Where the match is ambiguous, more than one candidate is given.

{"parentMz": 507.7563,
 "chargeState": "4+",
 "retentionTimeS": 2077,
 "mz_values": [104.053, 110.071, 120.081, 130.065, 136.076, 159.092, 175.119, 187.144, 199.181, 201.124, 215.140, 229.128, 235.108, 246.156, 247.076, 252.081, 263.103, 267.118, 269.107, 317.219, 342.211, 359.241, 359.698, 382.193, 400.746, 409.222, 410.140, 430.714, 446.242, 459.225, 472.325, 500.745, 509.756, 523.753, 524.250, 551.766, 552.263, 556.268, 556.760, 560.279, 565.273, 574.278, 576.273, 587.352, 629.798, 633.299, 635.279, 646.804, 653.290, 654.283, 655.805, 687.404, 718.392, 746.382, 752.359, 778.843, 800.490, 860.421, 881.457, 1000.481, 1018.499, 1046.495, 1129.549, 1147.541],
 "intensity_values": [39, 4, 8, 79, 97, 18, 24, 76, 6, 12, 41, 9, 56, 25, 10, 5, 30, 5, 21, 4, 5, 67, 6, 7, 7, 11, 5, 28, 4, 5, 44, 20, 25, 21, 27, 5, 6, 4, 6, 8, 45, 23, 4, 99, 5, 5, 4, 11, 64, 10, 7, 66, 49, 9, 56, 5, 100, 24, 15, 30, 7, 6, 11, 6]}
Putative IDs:
- MHLGHGLNWTYMDIIAR, probability 0.99
Mods: none
Molecular formula: C91H138N26O23S2
Calculated mass: 2026.9870 Da
Precursor error: +4.5 ppm
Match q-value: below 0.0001
Protein match: Valine--tRNA ligase (valS, Q6LZP0)
Taxon: Methanococcus maripaludis
Measured neutral mass: 2026.996 Da
Order not fixed by the main ion series: M1-H2, G4-H5
Fragment annotation: imm M (104.053) | imm H (110.071) | imm Y (136.076) | imm W (159.092) | y1 (175.119) | y2-NH3 (229.128) | y2 (246.156) | MD internal (247.076) | b2 (269.107) | y3-NH3 (342.211) | y3 (359.241) | y6^2+ (359.698) | b3 (382.193) | YMD internal (410.140) | b8^2+ (430.714) | y4 (472.325) | b9^2+ (523.753) | b10-H2O^2+ (565.273) | b10^2+ (574.278) | b5 (576.273) | y5 (587.352) | b6 (633.299) | b11-H2O^2+ (646.804) | b11^2+ (655.805) | y6 (718.392) | b7 (746.382) | b13^2+ (778.843) | b8 (860.421) | y7 (881.457) | a9 (1018.499) | b9 (1046.495) | b10 (1147.541)

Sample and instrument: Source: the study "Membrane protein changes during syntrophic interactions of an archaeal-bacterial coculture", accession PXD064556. The study covers Nitratidesulfovibrio vulgaris str. Hildenborough and Methanococcus maripaludis S2. The sample: treatment: monoculture; material: whole cells; medium: CCMA medium, anaerobic, 37 °C; time: stationary phase. The proteins were cleaved with trypsin. Acquisition details: instrument Orbitrap Exploris 480, fragmentation HCD.